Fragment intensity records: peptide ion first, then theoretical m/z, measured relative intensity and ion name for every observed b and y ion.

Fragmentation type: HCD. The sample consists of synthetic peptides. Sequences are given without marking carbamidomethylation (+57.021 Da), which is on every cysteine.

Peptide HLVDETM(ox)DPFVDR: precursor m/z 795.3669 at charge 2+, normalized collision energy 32
(175.1190) 35 "y_1"
(251.1503) 71 "b_2"
(290.1459) 2 "y_2"
(350.2187) 11 "b_3"
(465.2456) 8 "b_4"
(594.2882) 7 "b_5"
(633.3355) 100 "y_5"
(695.3359) 2 "b_6"
(748.3624) 2 "y_6"
(957.3982) 9 "b_8"
(996.4455) 5 "y_8"
(1125.4882) 6 "y_9"
(1240.5150) 12 "y_10"
(1339.5835) 16 "y_11"
(1452.6675) 3 "y_12"

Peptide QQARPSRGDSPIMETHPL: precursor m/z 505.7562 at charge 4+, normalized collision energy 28
(132.1019) 2 "y_1"
(229.1547) 32 "y_2"
(361.8478) 8 "b_10³⁺"
(364.1758) 6 "y_6²⁺"
(366.2136) 7 "y_3"
(394.1988) 4 "b_11³⁺"
(431.8935) 2 "b_12³⁺"
(467.2613) 11 "y_4"
(498.7521) 12 "b_9²⁺"
(542.2681) 100 "b_10²⁺"
(588.6334) 4 "y_16³⁺"
(590.7945) 7 "b_11²⁺"
(596.3038) 25 "y_5"
(597.9567) 2 "b_16³⁺"
(631.3196) 6 "y_17³⁺"
(647.3365) 50 "b_12²⁺"
(712.8568) 9 "b_13²⁺"
(727.3444) 56 "y_6"
(768.8774) 4 "y_14²⁺"
(777.3781) 4 "b_14²⁺"
(827.9019) 3 "b_15²⁺"

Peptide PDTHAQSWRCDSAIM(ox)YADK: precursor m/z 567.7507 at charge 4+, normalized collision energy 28
(147.1128) 13 "y_1"
(226.1004) 3 "b_4²⁺"
(261.6190) 7 "b_5²⁺"
(262.1397) 8 "y_2"
(322.1414) 4 "y_5²⁺"
(325.6483) 8 "b_6²⁺"
(333.1768) 11 "y_3"
(378.6835) 13 "y_6²⁺"
(451.1936) 6 "b_4"
(452.1913) 12 "b_11³⁺"
(481.2020) 19 "b_12³⁺"
(496.2402) 31 "y_4"
(504.8810) 10 "b_13³⁺"
(522.2307) 6 "b_5"
(591.5875) 6 "b_15³⁺"
(643.2756) 44 "y_5"
(652.2893) 8 "y_16³⁺"
(677.7833) 9 "b_11²⁺"
(685.9719) 10 "y_17³⁺"
(721.2993) 27 "b_12²⁺"
(724.3142) 30 "y_18³⁺"
(756.3597) 12 "y_6"
(756.8179) 100 "b_13²⁺"
(766.3370) 7 "y_12²⁺"
(809.8531) 21 "y_13²⁺"
(813.3599) 30 "b_14²⁺"
(873.8823) 8 "y_14²⁺"
(886.8776) 9 "b_15²⁺"
(909.4009) 7 "y_15²⁺"
(914.4288) 4 "y_8"

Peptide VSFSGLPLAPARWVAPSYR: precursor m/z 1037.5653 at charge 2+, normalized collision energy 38
(175.1190) 100 "y_1"
(187.1077) 29 "b_2"
(338.1823) 19 "y_2"
(478.2296) 19 "b_5"
(522.2671) 37 "y_4"
(591.3137) 8 "b_6"
(593.3042) 52 "y_5"
(601.8251) 14 "y_10²⁺"
(637.3436) 17 "y_11²⁺"
(692.3726) 19 "y_6"
(742.4120) 50 "y_13²⁺"
(827.4648) 10 "y_15²⁺"
(878.4519) 27 "y_7"
(944.5151) 12 "y_17²⁺"
(1483.8169) 18 "y_13"